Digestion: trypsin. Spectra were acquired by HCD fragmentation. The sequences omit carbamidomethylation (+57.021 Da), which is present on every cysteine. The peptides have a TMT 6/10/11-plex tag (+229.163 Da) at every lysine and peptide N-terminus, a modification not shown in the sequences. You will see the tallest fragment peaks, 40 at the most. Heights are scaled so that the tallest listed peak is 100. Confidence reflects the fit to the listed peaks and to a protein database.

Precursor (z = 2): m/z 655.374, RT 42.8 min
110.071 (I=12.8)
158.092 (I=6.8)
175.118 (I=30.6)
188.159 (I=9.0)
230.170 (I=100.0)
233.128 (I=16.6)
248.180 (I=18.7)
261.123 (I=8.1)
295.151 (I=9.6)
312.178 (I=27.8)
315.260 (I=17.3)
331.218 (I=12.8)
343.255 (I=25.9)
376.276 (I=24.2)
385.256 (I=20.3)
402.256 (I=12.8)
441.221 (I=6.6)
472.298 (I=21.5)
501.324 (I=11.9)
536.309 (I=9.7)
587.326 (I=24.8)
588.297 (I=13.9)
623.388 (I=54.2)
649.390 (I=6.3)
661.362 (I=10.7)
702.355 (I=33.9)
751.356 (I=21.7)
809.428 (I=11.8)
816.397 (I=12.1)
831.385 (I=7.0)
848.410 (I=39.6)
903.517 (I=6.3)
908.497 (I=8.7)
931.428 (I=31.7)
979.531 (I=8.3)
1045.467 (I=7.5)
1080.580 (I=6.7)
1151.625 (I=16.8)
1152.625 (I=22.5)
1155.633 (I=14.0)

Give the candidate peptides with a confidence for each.
TAVCLCK (99%)

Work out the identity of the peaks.
* 376.276 = y1
* 536.309 = y2
* 649.390 = y3
* 809.428 = y4
* 908.497 = y5
* 979.531 = y6
* 331.218 = b1
* 402.256 = b2
* 501.324 = b3
* 661.362 = b4
* 230.170 = tag ion

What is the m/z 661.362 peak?
m/z 661.362 is due to b4, that is, the first 4 residues (TAVC), charge 1+.

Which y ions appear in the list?
y1, y2, y3, y4, y5 and y6.